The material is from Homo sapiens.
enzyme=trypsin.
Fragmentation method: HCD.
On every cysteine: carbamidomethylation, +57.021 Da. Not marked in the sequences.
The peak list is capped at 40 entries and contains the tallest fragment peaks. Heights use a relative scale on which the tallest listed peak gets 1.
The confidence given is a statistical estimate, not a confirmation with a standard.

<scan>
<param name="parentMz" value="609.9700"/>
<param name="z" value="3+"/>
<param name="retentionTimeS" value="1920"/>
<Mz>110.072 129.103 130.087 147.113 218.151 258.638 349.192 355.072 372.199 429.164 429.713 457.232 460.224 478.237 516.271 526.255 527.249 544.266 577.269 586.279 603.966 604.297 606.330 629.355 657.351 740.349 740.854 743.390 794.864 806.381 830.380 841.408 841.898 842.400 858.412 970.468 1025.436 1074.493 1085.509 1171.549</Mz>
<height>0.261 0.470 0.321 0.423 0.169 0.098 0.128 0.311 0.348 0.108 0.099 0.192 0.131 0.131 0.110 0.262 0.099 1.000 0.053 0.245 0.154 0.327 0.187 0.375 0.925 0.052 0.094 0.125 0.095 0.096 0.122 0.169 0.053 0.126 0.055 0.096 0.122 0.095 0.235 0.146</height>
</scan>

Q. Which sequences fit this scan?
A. RWNSLPSEN(+0.98)HKEMAK - 0.99

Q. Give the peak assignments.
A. y1 at 147.11; y2 at 218.15; y3 at 349.19; y4 at 478.24; y5 at 606.33; y6 at 743.39; y6^2 at 372.20; y7 at 858.41; y7^2 at 429.71; y9 at 1074.49; y10 at 1171.55; y10^2 at 586.28; b3 at 457.23; b4 at 544.27; b5 at 657.35; b9 at 1085.51; b12^2 at 740.35; y1-H2O at 129.10; y1-NH3 at 130.09; y4-H2O at 460.22; y10-H2O^2 at 577.27; b4-H2O at 526.26; a4 at 516.27; a5 at 629.36; precursor-H2O^3 at 603.97; precursor-NH3^3 at 604.30; int(PSEN(+0.98)) at 429.16; Imm-H at 110.07

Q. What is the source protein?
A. Mitochondrial import receptor subunit TOM34 (TOMM34, Q15785), residues 157 to 171.

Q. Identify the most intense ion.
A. The signal at m/z 544.266 is annotated b4: the first 4 residues (RWNS), charge 1+.

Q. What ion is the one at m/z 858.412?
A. That's y7 at m/z 858.412, in other words the last 7 residues (NHKEMAK), charge 1+.

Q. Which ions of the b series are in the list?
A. b3, b4, b5, b9 and b12.